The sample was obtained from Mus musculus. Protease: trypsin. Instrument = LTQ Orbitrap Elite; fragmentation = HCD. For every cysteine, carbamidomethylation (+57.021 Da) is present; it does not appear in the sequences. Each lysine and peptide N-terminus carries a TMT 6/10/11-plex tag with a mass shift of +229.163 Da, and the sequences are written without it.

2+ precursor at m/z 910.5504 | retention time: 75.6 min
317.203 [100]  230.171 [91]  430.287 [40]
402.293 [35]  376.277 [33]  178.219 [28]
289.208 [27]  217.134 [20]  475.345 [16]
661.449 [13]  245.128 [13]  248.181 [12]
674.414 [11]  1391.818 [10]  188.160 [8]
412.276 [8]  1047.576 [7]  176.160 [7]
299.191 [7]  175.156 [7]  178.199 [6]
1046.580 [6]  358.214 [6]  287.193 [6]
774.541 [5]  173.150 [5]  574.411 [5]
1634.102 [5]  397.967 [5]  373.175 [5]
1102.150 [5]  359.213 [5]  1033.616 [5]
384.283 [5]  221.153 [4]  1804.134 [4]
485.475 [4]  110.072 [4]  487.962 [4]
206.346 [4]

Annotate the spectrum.
  376.277 y1
  475.345 y2
  574.411 y3
  661.449 y4
  774.541 y5
  1033.616 y8
  317.203 b1
  430.287 b2
  674.414 b4
  1046.580 b8
  412.276 b2-H2O
  289.208 a1
  402.293 a2
  217.134 int PF-CO
  245.128 int PF
  358.214 int IPF
  373.175 int LGSD
  230.171 intact tag
  1047.576 b8 iso1

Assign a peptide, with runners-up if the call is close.
SIPFLGSDISVVK
ID confidence: 99%

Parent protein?
Saccharopine dehydrogenase-like oxidoreductase (Sccpdh, Q8R127), residues 245 to 257.

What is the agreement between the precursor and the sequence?
Against the calculated m/z of 910.5503, the error is +0.1 ppm.

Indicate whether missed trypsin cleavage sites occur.
No missed cleavages.

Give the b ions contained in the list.
b1, b2, b4 and b8.